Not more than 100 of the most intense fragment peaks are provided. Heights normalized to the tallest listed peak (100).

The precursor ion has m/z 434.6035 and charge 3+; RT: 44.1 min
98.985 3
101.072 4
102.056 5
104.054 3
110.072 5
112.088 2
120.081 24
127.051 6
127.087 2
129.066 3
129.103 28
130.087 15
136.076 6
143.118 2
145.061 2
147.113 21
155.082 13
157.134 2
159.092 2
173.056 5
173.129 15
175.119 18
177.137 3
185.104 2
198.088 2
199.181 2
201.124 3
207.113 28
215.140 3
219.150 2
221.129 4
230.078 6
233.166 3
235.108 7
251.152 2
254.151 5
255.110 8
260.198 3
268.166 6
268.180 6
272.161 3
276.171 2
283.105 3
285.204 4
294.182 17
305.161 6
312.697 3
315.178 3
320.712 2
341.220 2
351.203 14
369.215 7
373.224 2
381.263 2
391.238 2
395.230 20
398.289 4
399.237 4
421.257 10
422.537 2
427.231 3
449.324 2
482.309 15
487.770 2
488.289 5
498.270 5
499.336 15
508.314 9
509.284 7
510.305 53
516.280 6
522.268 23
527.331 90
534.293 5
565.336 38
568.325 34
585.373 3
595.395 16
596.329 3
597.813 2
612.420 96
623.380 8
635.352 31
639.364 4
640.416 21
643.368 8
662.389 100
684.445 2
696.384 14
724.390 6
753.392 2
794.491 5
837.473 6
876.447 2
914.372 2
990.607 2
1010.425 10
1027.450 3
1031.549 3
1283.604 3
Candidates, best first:
1. KRIEIPGLTFK (prob. 0.50)
2. KRIELPGLTFK (prob. 0.50)
Peak annotations, taking the likeliest candidate: imm. E 102.056, imm. R-NH3 112.088, imm. F 120.081, internal PG-CO 127.087, y1-H2O 129.103, y1-NH3 130.087, y1 147.113, internal PG 155.082, internal LT 215.140, internal GLT-H2O 254.151, internal IPG 268.166, b2-NH3 268.180, internal GLT 272.161, y2-H2O 276.171, b2 285.204, y2 294.182, b5++ 320.712, internal PGLT 369.215, b3-NH3 381.263, y3 395.230, b3 398.289, internal RIE 399.237, a4 499.336, y4 508.314, b4-NH3 510.305, internal PGLTF 516.280, b4 527.331, y5 565.336, a5 612.420, b5 640.416, y6 662.389, b7 794.491, b9-H2O 990.607
Apparently also in the isolation window: SIVNMYGHLQGHVQR/4 at m/z 435.48, with y1 175.119, b2 201.124, y5 596.329, y6 724.390, y7 837.473, y9 1031.549

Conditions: The sample: organism: Treponema phagedenis; material: cell pellet. Proteolysis: trypsin. Mass spectrometer used: Q Exactive.